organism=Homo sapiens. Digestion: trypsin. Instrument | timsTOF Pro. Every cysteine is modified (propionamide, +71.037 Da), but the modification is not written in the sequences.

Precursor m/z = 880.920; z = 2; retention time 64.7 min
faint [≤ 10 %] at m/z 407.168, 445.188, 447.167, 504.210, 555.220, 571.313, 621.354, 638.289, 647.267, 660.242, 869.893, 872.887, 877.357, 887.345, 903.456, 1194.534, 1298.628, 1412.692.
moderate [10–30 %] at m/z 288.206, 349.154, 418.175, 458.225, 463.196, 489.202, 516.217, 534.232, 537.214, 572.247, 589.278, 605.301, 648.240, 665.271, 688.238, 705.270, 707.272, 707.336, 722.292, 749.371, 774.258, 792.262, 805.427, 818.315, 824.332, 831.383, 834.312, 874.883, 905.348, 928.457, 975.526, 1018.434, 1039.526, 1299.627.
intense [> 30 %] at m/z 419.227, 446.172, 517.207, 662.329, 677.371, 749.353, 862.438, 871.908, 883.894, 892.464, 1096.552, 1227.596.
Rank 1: QGYNAMGFSQGGQFLR
Confidence: 99%
Lower-ranked matches: none in contention
Modified residues: none | Calculated monoisotopic mass: 1759.8100 Da | Bond coverage: 9 of 15 | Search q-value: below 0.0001
Peak annotations: 288.206 = y2 | 677.371 = y6 | 805.427 = y7 | 892.464 = y8 | 1039.526 = y9 | 1096.552 = y10 | 1227.596 = y11 | 1298.628 = y12 | 1412.692 = y13 | 349.154 = b3 | 463.196 = b4 | 534.232 = b5 | 665.271 = b6 | 722.292 = b7 | 605.301 = y11-H2O^2 | 445.188 = b4-H2O | 446.172 = b4-NH3 | 516.217 = b5-H2O | 517.207 = b5-NH3 | 647.267 = b6-H2O | 648.240 = b6-NH3 | 705.270 = b7-NH3 | 871.908 = p-H2O^2 | 1299.627 = y12 M+1